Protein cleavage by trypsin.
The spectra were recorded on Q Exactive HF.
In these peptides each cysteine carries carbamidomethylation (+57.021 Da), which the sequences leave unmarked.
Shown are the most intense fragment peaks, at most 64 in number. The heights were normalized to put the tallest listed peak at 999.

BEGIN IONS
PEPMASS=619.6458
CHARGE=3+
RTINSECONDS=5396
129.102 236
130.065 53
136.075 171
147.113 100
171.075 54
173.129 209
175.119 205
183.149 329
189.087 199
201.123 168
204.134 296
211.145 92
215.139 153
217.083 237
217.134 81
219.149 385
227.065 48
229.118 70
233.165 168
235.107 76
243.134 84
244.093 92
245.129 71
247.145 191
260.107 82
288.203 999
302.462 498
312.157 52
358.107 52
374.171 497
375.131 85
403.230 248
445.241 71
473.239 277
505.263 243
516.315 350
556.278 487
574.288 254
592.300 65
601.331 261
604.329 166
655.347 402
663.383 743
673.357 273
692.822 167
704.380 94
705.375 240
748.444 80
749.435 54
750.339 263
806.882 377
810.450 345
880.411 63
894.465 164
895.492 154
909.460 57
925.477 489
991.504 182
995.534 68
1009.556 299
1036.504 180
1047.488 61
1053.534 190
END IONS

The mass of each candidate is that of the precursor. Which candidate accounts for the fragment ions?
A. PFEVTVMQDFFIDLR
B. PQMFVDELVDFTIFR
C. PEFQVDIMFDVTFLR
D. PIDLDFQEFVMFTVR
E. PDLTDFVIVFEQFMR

(A)
Matched fragment ions of the b and y series: 14 for A, 1 for B, 3 for C, 2 for D and 1 for E.

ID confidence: confident, 99%
Labelled peaks:
- 288.203: y2
- 663.383: y5
- 374.171: b3
- 925.477: y7
- 556.278: b5-18
- 655.347: b6-18
- 516.315: y4
- 810.450: y6
- 473.239: b4
- 673.357: b6
- 574.288: b5
- 403.230: y3
- 173.129: int VT-28
- 175.119: y1
- 1053.534: y8
- 1036.504: y8-17
- 201.123: int VT
- 244.093: int QD
- 375.131: int MQD
- 260.107: int MQ
- 217.134: a2
- 445.241: a4
- 245.129: b2
- 229.118: int EV
- 1047.488: b9